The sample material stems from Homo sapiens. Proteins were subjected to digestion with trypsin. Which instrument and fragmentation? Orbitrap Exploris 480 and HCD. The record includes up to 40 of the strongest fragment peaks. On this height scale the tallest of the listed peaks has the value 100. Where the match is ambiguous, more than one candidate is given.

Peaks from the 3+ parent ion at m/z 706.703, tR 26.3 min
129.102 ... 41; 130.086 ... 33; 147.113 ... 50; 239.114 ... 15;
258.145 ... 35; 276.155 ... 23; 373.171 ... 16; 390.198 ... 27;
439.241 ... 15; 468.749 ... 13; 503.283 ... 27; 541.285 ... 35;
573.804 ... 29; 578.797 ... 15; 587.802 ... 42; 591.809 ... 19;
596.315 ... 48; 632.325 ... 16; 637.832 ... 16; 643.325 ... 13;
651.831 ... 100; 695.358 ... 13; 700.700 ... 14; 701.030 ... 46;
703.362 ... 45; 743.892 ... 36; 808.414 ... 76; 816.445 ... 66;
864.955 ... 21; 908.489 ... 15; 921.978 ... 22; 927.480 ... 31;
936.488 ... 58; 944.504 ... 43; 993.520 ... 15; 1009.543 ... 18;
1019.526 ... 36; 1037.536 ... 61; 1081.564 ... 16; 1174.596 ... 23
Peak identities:
ion	m/z
y1-H2O	129.10
y1-NH3	130.09
y1	147.11
int. TH	239.11
y2-H2O	258.15
y2	276.16
y3-NH3	373.17
y3	390.20
b4	439.24
b9++	468.75
y4	503.28
y9++	541.29
b11-H2O++	578.80
b11++	587.80
y10++	591.81
y5	632.33
b12++	651.83
precursor-H2O+++	700.70
precursor-NH3+++	701.03
y6	703.36
b14++	743.89
b15++	808.41
y7	816.45
b16++	864.96
a9	908.49
b17++	921.98
y8-NH3	927.48
b9	936.49
y8	944.50
a10	1009.54
b10-H2O	1019.53
b10	1037.54
y9	1081.56
b11	1174.60
Proposed sequence: PGQRPAVTETHQLAELNEK (near certain, 99%)
PTMs: none; Calculated mass: 2117.0865 Da; Bond coverage: 11 of 18; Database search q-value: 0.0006; Measured neutral mass: 2117.087 Da; Residues the ladder does not order: P1-R4, P5-E9